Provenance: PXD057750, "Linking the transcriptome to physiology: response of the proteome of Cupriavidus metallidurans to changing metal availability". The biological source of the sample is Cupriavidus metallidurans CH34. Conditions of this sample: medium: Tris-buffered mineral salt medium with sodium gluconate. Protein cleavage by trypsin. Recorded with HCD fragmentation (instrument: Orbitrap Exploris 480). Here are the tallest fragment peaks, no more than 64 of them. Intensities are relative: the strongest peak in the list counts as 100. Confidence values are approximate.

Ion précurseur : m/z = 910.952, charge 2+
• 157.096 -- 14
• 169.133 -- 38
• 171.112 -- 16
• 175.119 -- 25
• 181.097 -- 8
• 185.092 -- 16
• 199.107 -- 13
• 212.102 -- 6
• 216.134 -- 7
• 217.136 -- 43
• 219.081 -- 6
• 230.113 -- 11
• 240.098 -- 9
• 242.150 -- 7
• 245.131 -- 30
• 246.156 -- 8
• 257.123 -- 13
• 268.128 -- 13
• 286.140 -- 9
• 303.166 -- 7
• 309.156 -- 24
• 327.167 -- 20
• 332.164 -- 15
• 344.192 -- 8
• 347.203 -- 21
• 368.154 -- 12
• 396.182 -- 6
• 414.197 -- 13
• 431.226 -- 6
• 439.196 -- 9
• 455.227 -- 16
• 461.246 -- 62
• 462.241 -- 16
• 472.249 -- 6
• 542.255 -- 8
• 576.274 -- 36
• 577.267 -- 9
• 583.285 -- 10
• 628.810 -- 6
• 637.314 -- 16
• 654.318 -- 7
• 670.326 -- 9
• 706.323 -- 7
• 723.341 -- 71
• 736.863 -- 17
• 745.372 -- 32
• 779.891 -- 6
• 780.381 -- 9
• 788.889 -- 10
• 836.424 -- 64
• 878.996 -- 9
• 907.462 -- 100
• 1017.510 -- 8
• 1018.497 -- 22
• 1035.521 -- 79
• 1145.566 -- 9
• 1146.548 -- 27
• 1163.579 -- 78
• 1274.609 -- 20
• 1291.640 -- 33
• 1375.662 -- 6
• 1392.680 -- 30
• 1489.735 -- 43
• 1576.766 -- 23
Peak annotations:
y1: 175.119
y2: 246.156
y3: 347.203
y4: 461.246
y5: 576.274
y6: 723.341
y7: 836.424
y8: 907.462
y9: 1035.521
y10: 1163.579
y11: 1291.640
y12: 1392.680
y13: 1489.735
y13^2+: 745.372
y14: 1576.766
y14^2+: 788.889
b2: 245.131
b3: 332.164
y9-H2O: 1017.510
y9-NH3: 1018.497
y10-H2O: 1145.566
y10-NH3: 1146.548
y11-NH3: 1274.609
y11-H2O^2+: 637.314
y12-NH3: 1375.662
y13-NH3^2+: 736.863
y14-H2O^2+: 779.891
y14-NH3^2+: 780.381
a2: 217.136
int(SP-CO): 157.096
int(PT-CO): 171.112
int(PT-H2O): 181.097
int(SP): 185.092
int(PT): 199.107
int(TQ-H2O): 212.102
int(MS): 219.081
int(TQ): 230.113
int(QQ): 257.123
int(SPT-H2O): 268.128
int(SPT): 286.140
int(PTQ-H2O): 309.156
int(PTQ): 327.167
int(SPTQ): 414.197
int(PTQQ): 455.227
int(PTQQQ): 583.285
int(PTQQQA): 654.318
Likeliest peptide: LMSPTQQQALFDNTAR
Estimated confidence: 99%
Lower-ranked matches: none
Chemical formula: C77H125N23O26S; Intensity explained: 87%; From protein: catalase (katA, Q1LBL8); Position in protein: 428-443; Species: Cupriavidus metallidurans; Precursor neutral mass: 1819.889 Da; Order not fixed by the main ion series: L1-M2